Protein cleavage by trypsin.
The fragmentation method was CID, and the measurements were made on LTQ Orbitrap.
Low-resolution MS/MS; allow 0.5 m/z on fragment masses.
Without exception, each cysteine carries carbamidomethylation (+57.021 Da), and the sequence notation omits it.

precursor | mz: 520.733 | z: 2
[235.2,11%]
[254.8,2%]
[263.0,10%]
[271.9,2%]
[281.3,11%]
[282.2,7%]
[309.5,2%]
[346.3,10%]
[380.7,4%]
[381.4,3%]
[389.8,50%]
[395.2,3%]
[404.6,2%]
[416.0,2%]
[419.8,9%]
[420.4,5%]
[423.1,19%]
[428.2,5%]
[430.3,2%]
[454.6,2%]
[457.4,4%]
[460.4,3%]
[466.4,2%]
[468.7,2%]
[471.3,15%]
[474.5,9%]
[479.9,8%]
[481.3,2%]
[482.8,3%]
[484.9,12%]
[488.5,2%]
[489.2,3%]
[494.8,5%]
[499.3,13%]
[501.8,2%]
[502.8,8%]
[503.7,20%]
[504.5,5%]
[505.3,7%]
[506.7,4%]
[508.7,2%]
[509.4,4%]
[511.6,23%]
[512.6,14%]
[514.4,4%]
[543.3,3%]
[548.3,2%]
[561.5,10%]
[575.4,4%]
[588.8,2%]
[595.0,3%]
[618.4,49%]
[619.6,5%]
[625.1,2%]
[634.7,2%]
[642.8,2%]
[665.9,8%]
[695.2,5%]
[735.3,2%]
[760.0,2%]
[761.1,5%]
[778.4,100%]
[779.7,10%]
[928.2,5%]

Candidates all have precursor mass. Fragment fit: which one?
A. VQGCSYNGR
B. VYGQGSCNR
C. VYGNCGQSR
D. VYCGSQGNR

VYCGSQGNR, listed as D. The b and y ions that match come to 5 for A, 5 for B, 5 for C and 13 for D.

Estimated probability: 99%
Peak labels:
235.2  a2
263.0  b2
281.3  y5++
346.3  y3
389.8  y7++
395.2  a3
423.1  b3
471.3  y8++
474.5  y4
511.6  parent-H2O++
543.3  y5-H2O
561.5  y5
618.4  y6
619.6  y6 M+1
695.2  b6
735.3  b7-NH3
778.4  y7